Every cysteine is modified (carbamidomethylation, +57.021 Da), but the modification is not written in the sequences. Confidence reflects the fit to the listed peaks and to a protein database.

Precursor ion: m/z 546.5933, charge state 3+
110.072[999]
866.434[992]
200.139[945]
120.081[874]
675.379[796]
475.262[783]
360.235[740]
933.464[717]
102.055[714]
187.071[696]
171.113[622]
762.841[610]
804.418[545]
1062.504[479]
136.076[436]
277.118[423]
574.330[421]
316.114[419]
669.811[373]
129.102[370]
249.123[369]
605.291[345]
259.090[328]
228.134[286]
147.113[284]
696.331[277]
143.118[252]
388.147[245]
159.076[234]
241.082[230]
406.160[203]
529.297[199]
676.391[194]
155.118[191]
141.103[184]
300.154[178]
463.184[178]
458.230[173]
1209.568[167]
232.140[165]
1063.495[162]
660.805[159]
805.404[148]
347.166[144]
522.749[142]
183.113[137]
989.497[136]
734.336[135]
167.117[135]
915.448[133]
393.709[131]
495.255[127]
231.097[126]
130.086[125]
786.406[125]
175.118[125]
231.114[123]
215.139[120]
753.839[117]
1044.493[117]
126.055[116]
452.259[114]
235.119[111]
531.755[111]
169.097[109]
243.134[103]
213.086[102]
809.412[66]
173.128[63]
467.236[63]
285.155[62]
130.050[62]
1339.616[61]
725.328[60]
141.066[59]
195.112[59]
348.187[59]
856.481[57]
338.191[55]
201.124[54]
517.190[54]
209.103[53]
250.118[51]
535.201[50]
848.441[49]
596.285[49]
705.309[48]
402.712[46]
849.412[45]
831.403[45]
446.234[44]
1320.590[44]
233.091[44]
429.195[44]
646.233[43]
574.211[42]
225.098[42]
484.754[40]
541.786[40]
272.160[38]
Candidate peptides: {"LGEEFEEETVDGRK": 0.99}
Molecular formula: C69H108N18O28
Calculated mass: 1636.7580 Da
Precursor error: +0.0 ppm
Neutral mass: 1636.758 Da
Residues the ladder does not order: G12-R13
Peak labels: 102.055 E immonium | 120.081 F immonium | 129.102 y1-H2O | 130.086 y1-NH3 | 143.118 a2 | 147.113 y1 | 159.076 int GE-CO | 171.113 b2 | 173.128 int TV-CO | 183.113 int TV-H2O | 187.071 int GE | 201.124 int TV | 213.086 int ET-H2O | 231.097 int ET | 241.082 int EE-H2O | 249.123 int EF-CO | 259.090 int EE | 272.160 a3 | 277.118 int EF | 300.154 b3 | 316.114 int GEE | 338.191 y6^2+ | 360.235 y3 | 388.147 int EEF-H2O | 393.709 y7-H2O^2+ | 402.712 y7^2+ | 406.160 int EEF | 429.195 b4 | 458.230 y4-NH3 | 463.184 int GEEF | 467.236 y8^2+ | 475.262 y4 | 522.749 y9-H2O^2+ | 531.755 y9^2+ | 535.201 int EEFE | 574.330 y5 | 596.285 y10-H2O^2+ | 605.291 y10^2+ | 660.805 y11-H2O^2+ | 669.811 y11^2+ | 675.379 y6 | 705.309 b6 | 725.328 y12-H2O^2+ | 734.336 y12^2+ | 753.839 y13-H2O^2+ | 762.841 y13^2+ | 786.406 y7-H2O | 804.418 y7 | 915.448 y8-H2O | 933.464 y8 | 1044.493 y9-H2O | 1062.504 y9 | 1209.568 y10 | 1320.590 y11-H2O

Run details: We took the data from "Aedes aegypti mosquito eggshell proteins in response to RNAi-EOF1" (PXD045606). The material is from Aedes aegypti aegypti. Sample conditions: material: eggshell from mature ovarian follicles; extract: 6 M guanidine hydrochloride extraction, gel band; time: 4 days after blood meal. Enzymatic digestion was performed using trypsin. Spectrometer: Q Exactive Plus.